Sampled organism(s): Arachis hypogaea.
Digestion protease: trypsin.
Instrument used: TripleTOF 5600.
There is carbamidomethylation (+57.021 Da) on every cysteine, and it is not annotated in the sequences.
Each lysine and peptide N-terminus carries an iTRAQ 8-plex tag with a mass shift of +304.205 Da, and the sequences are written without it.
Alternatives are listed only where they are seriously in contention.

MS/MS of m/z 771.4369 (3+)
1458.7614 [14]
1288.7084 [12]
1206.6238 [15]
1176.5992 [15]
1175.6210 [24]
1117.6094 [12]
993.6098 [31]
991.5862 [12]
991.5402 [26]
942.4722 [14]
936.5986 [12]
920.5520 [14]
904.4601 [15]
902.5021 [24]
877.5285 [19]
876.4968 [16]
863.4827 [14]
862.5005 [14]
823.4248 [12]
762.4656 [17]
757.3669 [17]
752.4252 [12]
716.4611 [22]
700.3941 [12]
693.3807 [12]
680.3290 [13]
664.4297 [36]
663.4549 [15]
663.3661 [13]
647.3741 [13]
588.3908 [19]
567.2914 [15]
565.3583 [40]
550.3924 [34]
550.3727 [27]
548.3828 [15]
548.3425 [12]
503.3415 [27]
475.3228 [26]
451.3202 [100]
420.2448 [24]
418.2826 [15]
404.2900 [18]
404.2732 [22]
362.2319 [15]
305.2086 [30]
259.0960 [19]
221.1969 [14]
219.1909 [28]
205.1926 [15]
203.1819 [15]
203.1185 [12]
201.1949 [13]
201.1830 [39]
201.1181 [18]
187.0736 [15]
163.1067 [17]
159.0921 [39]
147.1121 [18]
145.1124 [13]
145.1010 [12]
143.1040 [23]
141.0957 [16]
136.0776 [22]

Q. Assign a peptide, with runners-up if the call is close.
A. VVCVTGASGAIGSWLVK (99%)

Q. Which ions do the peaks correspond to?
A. y1 (451.3202) | y2 (550.3924) | y3 (663.4549) | y6 (993.6098) | b1 (404.2732) | b2 (503.3415) | b3 (663.3661) | b5 (863.4827) | b7 (991.5402) | b10 (1206.6238) | b6-18 (902.5021) | b9-18 (1117.6094) | imm. W (159.0921) | cleaved tag (305.2086)

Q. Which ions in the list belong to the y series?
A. y1, y2, y3 and y6.

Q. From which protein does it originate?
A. NAD-dependent epimerase/dehydratase domain-containing protein (Ahy_A01g004331, A0A445EVS5), residues 4 to 20 (not unique: other genes encoding it, 1).